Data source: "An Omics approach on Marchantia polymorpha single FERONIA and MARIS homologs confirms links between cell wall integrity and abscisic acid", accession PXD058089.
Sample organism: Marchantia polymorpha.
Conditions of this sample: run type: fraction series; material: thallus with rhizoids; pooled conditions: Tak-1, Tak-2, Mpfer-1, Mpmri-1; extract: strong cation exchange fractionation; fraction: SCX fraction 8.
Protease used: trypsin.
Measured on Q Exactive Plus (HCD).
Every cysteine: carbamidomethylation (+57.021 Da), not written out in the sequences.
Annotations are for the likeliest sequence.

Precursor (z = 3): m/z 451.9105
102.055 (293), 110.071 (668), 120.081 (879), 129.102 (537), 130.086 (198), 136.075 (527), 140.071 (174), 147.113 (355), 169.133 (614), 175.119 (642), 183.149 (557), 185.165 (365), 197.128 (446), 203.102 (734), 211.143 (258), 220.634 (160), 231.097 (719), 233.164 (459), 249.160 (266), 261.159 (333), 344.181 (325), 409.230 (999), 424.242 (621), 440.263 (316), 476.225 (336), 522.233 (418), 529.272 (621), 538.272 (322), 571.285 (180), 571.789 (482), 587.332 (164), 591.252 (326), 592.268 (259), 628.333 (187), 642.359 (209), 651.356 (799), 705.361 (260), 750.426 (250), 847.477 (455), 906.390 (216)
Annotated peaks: 175.119 [y1], 409.230 [y3], 538.272 [y4], 651.356 [y5], 750.426 [y6], 847.477 [y7], 424.242 [y7^2], 231.097 [b2], 344.181 [b3], 203.102 [a2], 169.133 [PV-CO internal], 197.128 [PV internal], 102.055 [immonium E], 110.071 [immonium H], 136.075 [immonium Y]
Plausible peptides:
1) TELYPVIEPHR, probability 0.99
Mods: none | Chemical formula: C62H96N16O18 | Monoisotopic mass: 1352.7089 Da | Mass error: +0.6 ppm | Backbone bonds with an ion: 8 of 10 | Measured neutral mass: 1352.710 Da